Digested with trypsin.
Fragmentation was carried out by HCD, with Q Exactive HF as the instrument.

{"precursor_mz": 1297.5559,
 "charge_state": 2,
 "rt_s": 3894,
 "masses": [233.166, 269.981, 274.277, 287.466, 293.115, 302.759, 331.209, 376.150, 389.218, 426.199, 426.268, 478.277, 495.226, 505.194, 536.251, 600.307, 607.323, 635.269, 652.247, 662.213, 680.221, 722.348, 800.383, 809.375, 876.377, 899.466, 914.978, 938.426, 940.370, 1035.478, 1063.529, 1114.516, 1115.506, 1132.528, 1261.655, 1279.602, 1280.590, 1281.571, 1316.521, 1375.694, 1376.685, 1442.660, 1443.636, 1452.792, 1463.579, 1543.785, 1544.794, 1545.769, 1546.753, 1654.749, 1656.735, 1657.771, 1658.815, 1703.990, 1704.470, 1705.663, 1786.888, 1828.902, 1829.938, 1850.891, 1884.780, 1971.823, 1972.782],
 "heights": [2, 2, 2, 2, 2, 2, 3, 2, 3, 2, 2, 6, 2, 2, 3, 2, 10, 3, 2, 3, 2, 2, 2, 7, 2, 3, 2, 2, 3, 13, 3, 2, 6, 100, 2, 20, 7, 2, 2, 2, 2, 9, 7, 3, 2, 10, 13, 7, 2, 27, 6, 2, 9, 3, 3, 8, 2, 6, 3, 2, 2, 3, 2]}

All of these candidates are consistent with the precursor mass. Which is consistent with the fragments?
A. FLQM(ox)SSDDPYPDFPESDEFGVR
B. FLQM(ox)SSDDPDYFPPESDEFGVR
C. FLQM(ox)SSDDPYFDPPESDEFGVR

FLQM(ox)SSDDPDYFPPESDEFGVR, choice B.

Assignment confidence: 0.99
Peak annotations: 233.166 is a2+; 331.209 is y3+; 376.150 is internal PDY; 389.218 is b3+; 478.277 is y4+; 536.251 is b4+; 607.323 is y5+; 722.348 is y6+; 809.375 is y7+; 876.377 is y15-H2O++; 938.426 is y8+; 940.370 is b8+; 1035.478 is y9+; 1114.516 is y10-H2O+; 1115.506 is y10-NH3+; 1132.528 is y10+; 1279.602 is y11+; 1442.660 is y12+; 1654.749 is y14+; 1884.780 is y16+; 1971.823 is y17+